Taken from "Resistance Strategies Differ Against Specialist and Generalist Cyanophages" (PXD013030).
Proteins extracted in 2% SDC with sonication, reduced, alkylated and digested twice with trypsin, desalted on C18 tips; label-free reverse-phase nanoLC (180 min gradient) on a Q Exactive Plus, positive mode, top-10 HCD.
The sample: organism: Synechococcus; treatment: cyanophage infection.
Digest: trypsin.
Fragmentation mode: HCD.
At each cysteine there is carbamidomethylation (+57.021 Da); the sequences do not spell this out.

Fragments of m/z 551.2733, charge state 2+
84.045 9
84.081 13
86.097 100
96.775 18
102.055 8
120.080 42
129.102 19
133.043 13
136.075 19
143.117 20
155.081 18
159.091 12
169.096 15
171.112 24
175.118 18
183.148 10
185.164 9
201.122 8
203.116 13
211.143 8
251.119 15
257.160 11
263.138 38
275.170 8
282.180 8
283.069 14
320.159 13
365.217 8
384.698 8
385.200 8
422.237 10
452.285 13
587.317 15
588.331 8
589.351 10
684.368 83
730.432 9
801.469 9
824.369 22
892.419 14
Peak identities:
- imm. L/I, 86.097
- imm. F, 120.080
- imm. C(cam), 133.043
- a2, 143.117
- internal PG, 155.081
- b2, 171.112
- internal LS, 201.122
- y2, 263.138
- y3, 320.159
- internal PPGL, 365.217
- internal PPGLG, 422.237
- y6, 587.317
- y7, 684.368
Putative IDs: {"GLSCPPGLGPF": 0.99}
Mods: only the fixed ones; Molecular formula: C50H76N12O14S; Precursor mass error: -0.4 ppm; Share of listed intensity explained: 54%; Cleavages seen: 5 of 10; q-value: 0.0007; Termini: one end was not made by the enzyme